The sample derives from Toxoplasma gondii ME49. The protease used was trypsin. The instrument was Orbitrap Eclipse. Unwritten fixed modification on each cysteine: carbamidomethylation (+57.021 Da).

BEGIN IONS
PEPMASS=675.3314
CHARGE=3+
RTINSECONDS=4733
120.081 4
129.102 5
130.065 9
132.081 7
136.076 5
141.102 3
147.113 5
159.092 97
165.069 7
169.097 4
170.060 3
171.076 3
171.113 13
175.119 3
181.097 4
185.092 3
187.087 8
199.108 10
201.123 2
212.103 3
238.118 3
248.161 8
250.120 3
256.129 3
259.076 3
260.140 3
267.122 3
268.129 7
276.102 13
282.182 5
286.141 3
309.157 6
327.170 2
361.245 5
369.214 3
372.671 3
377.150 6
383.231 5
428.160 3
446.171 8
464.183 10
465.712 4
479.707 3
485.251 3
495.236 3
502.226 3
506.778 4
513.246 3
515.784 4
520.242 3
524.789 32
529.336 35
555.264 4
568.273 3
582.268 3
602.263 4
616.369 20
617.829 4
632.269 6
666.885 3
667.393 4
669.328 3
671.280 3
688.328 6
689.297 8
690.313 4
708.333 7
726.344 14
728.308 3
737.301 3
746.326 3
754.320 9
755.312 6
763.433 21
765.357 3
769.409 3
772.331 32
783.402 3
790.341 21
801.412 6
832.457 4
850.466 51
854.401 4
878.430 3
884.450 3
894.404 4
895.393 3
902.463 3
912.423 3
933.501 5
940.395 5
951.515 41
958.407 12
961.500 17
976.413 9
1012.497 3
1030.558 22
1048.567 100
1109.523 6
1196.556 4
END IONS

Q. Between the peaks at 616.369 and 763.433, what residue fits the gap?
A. Observed 147.064, residue mass 147.068, matched to phenylalanine (F).

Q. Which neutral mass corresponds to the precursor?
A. Neutral mass: 2022.972 Da; formula: (m/z − 1.00728) × 3.

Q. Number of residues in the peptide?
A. 19 residues.

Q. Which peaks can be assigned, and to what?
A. 1048.57 -> y10, 159.09 -> imm(W), 850.47 -> y8, 951.52 -> y9, 529.34 -> y5, 524.79 -> y10^2+, 772.33 -> b8-H2O, 1030.56 -> y10-H2O, 790.34 -> b8, 763.43 -> y7, 616.37 -> y6, 726.34 -> b8-CH4SO, 276.10 -> b2, 171.11 -> int. PT-CO, 958.41 -> b9-H2O, 199.11 -> int. PT, 464.18 -> b4, 976.41 -> b9, 446.17 -> b4-H2O, 248.16 -> y2, 689.30 -> b7, 268.13 -> int. TSP-H2O, 377.15 -> b3, 632.27 -> b6, 361.25 -> y3, 282.18 -> int. PAL, 129.10 -> y1-H2O, 933.50 -> y9-H2O, 383.23 -> int. PALT, 147.11 -> y1, 120.08 -> imm(F), 832.46 -> y8-H2O, 169.10 -> int. PA, 181.10 -> int. PT-H2O, 617.83 -> y11^2+, 515.78 -> y10-H2O^2+, 259.08 -> b2-NH3, 369.21 -> int. SPAL, 520.24 -> int. PTSFS, 513.25 -> int. PAGTW, 256.13 -> int. SPA, 286.14 -> int. TSP, 212.10 -> b2-CH4SO, 1012.50 -> precursor^2+, 141.10 -> int. PA-CO, 238.12 -> int. SPA-H2O, 669.33 -> precursor-H2O^3+, 568.27 -> b6-CH4SO, 671.28 -> b7-H2O, 185.09 -> int. SP, 912.42 -> b9-CH4SO, 327.17 -> int. PAGT

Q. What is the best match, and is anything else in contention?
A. {"M[Oxidation]QTSPAGTWPTSFSPALTK": "confident, 99%"}

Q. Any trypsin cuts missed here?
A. No missed cleavages.